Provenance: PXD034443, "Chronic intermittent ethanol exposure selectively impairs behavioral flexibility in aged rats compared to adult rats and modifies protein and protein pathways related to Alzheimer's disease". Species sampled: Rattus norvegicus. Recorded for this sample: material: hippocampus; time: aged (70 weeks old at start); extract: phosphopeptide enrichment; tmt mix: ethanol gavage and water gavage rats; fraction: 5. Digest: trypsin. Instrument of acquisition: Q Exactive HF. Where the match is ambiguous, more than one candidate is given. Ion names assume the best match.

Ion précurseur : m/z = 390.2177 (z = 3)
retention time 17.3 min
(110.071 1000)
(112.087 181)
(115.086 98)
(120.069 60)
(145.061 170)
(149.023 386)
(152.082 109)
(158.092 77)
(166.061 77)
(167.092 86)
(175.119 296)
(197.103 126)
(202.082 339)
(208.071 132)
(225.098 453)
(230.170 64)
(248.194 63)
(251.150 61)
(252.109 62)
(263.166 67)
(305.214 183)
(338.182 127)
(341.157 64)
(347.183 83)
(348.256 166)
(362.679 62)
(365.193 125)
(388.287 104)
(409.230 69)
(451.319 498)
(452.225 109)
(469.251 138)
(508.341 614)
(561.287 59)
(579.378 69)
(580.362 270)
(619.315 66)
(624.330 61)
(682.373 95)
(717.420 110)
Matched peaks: 451.319 = y1; 580.362 = y2; 717.420 = y3; 225.098 = b2; 338.182 = b3; 452.225 = b4; 197.103 = a2; 365.193 = int. HLN; 110.071 = immonium H; 305.214 = cleaved tag
Putative IDs:
1. SHLNHEK[TMTpro], secure, 98%
Modifications: a TMTpro tag on K7
Chemical formula: C44[13C]7H82N14[15N]2O15
Calculated mass: 1167.6321 Da
Error: -0.7 ppm
Matched intensity: 43%
Bond coverage: 5 of 6
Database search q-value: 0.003
Neutral mass: 1167.631 Da